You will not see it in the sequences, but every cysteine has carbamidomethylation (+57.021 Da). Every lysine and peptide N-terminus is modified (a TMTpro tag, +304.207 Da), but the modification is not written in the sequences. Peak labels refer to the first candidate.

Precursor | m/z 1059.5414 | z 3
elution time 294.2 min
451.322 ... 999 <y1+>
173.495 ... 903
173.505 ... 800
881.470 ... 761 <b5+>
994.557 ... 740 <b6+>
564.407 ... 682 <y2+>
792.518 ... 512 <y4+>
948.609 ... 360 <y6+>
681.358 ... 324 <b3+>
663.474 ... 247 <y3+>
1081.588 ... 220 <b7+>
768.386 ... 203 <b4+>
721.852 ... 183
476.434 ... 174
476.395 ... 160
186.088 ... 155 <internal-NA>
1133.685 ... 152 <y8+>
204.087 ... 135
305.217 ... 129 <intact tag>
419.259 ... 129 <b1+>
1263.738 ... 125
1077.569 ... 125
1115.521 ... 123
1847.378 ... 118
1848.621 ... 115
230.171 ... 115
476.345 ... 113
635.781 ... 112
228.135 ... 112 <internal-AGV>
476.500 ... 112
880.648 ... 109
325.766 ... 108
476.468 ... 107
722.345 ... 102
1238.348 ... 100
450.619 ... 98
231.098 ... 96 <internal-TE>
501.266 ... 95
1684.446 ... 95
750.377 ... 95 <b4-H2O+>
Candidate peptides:
  NFDSLISSNCTEELENAGVEVLK [0.90]
Modifications: only the fixed ones | Molecular formula: C124[13C]14H224N30[15N]4O48S | Monoisotopic mass: 3175.6204 Da | Matched intensity: 58% | Species: Mus musculus | Residues the ladder does not order: F2-D3, S8-E15, N16-A17, G18-V19

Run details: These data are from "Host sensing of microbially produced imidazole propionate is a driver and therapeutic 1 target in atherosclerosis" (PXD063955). Sampled organism(s): Mus musculus. Protease for the digest: trypsin. Mass spectrometer Orbitrap Fusion, fragmentation HCD.